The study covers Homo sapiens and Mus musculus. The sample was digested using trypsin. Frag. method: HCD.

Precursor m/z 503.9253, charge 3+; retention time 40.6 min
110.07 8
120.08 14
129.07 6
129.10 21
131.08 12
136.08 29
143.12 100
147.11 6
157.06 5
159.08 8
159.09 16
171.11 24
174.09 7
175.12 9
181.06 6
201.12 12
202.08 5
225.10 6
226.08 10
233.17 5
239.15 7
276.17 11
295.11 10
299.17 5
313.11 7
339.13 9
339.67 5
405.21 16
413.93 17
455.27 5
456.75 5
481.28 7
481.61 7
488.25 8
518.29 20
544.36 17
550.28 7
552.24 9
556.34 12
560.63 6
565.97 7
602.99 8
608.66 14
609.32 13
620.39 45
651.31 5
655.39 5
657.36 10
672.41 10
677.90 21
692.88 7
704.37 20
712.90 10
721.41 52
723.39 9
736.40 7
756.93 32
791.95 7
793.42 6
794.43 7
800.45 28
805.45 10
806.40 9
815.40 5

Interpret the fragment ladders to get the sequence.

Precursor record: m/z 503.9253 | charge 3+ | neutral mass 1508.754 Da.

y ladder as read from the C-terminus, with water plus a proton (19.018) as the base:
y1 175.12: +156.10 = R
y2 276.17: +101.05 = T
y3 405.21: +129.04 = E
y4 518.29: +113.08 = L/I
y5 704.37: +186.08 = W
Interval from the last y ion to the full peptide (MH+): 805.39 = an open gap

Reading from the N-terminal end, the b series starts at a proton (1.007):
b? 550.28: +549.27 = an open gap
b? 806.40: +256.12 = maybe Q + Q

These steps get as far as <gap 549.27><gap 256.12>WLETR, leaving the gaps open. Mass does not tell L from I, so L stands for either.

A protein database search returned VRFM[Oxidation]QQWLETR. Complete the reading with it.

VRFM[Oxidation] accounts for the 549.27 gap (calc. 549.273).
QQ accounts for the 256.12 gap (calc. 256.117).
Its calculated mass is 1508.756 Da, and the precursor gives 1508.754.

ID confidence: 0.99
Fragment assignments:
120.08	b2-NH3 2+
159.09	imm(W)
175.12	y1
239.15	b2-NH3
276.17	y2
339.67	b5 2+
405.21	y3
518.29	y4
550.28	b4
704.37	y5
806.40	b6
815.40	y6-NH3